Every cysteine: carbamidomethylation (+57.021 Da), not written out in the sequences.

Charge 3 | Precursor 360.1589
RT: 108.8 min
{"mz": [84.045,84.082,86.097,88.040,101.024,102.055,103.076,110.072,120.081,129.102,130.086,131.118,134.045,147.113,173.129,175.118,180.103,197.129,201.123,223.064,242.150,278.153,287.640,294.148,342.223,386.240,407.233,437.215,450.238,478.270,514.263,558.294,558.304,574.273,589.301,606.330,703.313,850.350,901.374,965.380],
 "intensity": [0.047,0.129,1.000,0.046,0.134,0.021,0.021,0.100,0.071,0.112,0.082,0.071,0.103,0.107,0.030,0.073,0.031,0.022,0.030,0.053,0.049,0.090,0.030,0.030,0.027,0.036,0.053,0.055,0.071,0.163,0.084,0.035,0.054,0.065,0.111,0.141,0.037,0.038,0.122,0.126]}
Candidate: LDM[Oxidation]EHFDR
Chance of being right: 99%
Modifications: oxidation on M3
Formula: C45H67N13O16S
Theoretical neutral mass: 1077.4549 Da
Intensity explained: 50%
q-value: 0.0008
From protein: Bifunctional DNA-directed RNA polymerase subunit beta-beta' (rpoBC, O25806)
Position in protein: 966-973
Peak labels: 175.118 = y1 | 437.215 = y3 | 574.273 = y4 | 287.640 = y4++ | 703.313 = y5 | 850.350 = y6 | 965.380 = y7 | 901.374 = y7-CH4SO | 201.123 = a2 | 84.045 = imm E-H2O | 86.097 = imm L/I | 88.040 = imm D | 102.055 = imm E | 110.072 = imm H | 120.081 = imm F

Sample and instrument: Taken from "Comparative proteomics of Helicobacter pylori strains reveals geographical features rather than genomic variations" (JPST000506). Recorded for this sample: organism: Helicobacter pylori. The peptides result from digestion with trypsin.